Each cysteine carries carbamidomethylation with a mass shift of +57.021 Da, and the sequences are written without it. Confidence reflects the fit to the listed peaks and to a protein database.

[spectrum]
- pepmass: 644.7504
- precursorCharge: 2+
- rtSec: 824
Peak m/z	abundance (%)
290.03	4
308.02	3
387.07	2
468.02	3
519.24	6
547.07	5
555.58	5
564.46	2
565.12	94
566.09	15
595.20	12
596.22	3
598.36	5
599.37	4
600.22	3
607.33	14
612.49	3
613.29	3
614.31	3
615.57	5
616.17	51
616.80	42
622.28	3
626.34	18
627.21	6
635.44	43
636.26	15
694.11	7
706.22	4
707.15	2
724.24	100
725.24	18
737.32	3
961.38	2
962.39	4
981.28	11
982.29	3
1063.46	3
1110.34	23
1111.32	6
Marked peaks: 290.03 (y2-18); 308.02 (y2); 468.02 (y3); 547.07 (y4-18); 565.12 (y4); 566.09 (y4 13C); 595.20 (b5); 596.22 (b5 13C); 635.44 (precursor-18^2+); 694.11 (y5); 706.22 (b6-18); 724.24 (b6); 725.24 (b6 13C); 981.28 (b8); 982.29 (b8 13C); 1110.34 (b9); 1111.32 (b9 13C)
Potential peptides:
1. IHSQEEPCEC, 99%
Molecular formula: C50H77N15O21S2 | Precursor mass error: +0.2 ppm | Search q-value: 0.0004 | Peptide ends: one end was not made by the enzyme | Order taken from the database: I1-E5

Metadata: Sample conditions: run type: standard; material: synthetic tryptic peptide pool. How were the spectra acquired? On Orbitrap Fusion ETD, using CID. Expect fragment mass errors of up to 0.5 m/z. Sample: chemically synthesised peptides.